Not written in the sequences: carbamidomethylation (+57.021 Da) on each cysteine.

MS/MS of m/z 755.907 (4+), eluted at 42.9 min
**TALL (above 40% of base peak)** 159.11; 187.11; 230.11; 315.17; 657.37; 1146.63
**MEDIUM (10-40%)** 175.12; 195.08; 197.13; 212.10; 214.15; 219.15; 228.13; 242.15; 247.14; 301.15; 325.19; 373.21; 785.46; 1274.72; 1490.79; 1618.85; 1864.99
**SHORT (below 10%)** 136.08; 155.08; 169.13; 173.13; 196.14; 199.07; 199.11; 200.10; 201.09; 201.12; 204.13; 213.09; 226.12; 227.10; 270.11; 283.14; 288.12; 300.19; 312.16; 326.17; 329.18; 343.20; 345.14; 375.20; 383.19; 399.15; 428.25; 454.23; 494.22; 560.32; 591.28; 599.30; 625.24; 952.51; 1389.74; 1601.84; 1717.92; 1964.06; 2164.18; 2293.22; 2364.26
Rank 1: SVQITQAESLVFVQTDKPTYKPGQTVR
How sure: 0.99
Molecular formula: C134H218N36O43 | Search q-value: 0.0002 | Source protein: Pregnancy zone protein (LOC100061763, F6REX3) | Protein positions: 116-142 | Measured neutral mass: 3019.599 Da
Fragment assignments:
  136.08 imm. Y
  155.08 int PG
  159.11 a2
  173.13 int SL-CO
  175.12 y1
  187.11 b2
  199.11 int PT
  200.10 int QA
  201.09 int AE
  201.12 int SL
  212.10 int TQ-H2O
  214.15 int QI-CO
  219.15 int VF-CO
  228.13 int VQ
  230.11 int TQ
  242.15 int QI
  247.14 int VF
  270.11 int AES-H2O
  283.14 int PGQ
  288.12 int AES
  300.19 int SLV
  301.15 int TQA
  315.17 b3
  325.19 int QIT-H2O
  329.18 y6²⁺
  343.20 int QIT
  345.14 int QTD
  375.20 int FVQ
  428.25 b4
  560.32 y5
  785.46 y7
  1146.63 y10
  1274.72 y11
  1389.74 y12
  1490.79 y13
  1601.84 y14-NH3
  1618.85 y14
  1717.92 y15
  1864.99 y16
  1964.06 y17
  2164.18 y19
  2293.22 y20
  2364.26 b21

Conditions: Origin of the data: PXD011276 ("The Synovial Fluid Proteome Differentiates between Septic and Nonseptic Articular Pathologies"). The sample material stems from Equus caballus. The sample: material: synovial fluid; health: osteochondrosis; extract: ProteoMiner low-abundance protein enrichment, on-bead tryptic digest. Enzyme: trypsin. Instrument | Q Exactive.